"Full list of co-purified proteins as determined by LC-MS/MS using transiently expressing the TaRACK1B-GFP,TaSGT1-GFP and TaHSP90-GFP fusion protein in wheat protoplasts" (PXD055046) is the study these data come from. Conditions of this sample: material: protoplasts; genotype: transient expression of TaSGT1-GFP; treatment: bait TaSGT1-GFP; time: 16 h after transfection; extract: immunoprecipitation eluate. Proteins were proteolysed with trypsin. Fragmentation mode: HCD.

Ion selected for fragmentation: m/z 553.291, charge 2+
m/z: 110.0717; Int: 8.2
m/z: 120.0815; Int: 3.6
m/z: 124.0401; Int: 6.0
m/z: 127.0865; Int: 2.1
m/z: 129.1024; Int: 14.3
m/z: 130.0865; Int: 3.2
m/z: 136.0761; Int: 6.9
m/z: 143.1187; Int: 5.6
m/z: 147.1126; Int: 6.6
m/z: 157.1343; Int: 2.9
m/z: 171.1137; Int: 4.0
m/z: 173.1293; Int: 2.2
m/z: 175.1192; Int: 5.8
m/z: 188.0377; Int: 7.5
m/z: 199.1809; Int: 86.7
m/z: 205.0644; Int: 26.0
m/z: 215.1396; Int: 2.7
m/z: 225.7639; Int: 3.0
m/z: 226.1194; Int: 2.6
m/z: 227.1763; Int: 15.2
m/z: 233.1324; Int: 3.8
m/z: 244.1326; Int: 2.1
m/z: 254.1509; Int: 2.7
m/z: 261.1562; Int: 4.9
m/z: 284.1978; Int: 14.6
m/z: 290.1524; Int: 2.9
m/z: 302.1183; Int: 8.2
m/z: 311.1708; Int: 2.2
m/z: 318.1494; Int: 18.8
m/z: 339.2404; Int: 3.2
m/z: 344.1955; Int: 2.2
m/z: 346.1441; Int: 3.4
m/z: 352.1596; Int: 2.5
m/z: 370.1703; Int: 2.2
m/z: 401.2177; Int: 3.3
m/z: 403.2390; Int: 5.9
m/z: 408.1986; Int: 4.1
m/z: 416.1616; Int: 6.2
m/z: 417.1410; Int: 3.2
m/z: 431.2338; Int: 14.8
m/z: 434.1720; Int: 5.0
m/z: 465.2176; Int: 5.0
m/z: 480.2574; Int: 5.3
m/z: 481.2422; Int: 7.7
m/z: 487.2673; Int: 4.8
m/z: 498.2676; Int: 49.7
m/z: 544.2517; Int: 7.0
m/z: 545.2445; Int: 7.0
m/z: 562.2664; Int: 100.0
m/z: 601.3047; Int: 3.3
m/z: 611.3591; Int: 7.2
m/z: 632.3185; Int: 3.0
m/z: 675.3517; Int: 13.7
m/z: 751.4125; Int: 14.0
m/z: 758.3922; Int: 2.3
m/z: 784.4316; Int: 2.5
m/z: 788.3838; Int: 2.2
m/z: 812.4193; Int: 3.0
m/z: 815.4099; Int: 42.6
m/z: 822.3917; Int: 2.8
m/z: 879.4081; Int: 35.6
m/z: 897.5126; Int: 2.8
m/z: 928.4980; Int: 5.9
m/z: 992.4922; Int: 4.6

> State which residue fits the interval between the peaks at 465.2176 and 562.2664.
The gap comes to 97.0488. The residue that fits is proline (P), residue mass 97.0528.

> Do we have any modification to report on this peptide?
Yes, namely oxidation on M4 and oxidation on M8.

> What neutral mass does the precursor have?
1104.567 Da = 2 × (m/z − 1.00728).

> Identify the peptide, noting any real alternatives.
IIGM(ox)IPGM(ox)NK
Probability: 99%
Other candidates: none

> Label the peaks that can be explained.
y1-H2O	129.1024
y1-NH3	130.0865
internal IG-CO	143.1187
y1	147.1126
internal IG	171.1137
a2	199.1809
internal GM(ox)	205.0644
b2	227.1763
y2-NH3	244.1326
y2	261.1562
b3	284.1978
internal PGM(ox)	302.1183
internal IGM(ox)	318.1494
y3-CH4SO	344.1955
y4-CH4SO	401.2177
a4	403.2390
internal PGM(ox)N	416.1616
b4	431.2338
y4	465.2176
y5-CH4SO	498.2676
y5-NH3	545.2445
y5	562.2664
y6	675.3517
y7-CH4SO	758.3922
y8-CH4SO	815.4099
y7	822.3917
y8	879.4081
y9-CH4SO	928.4980
y9	992.4922

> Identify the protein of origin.
signal-recognition-particle GTPase (CFC21_057130, A0A9R1GKK9), residues 421 to 430 (not unique: other genes encoding it, 2).

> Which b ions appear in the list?
b2, b3 and b4.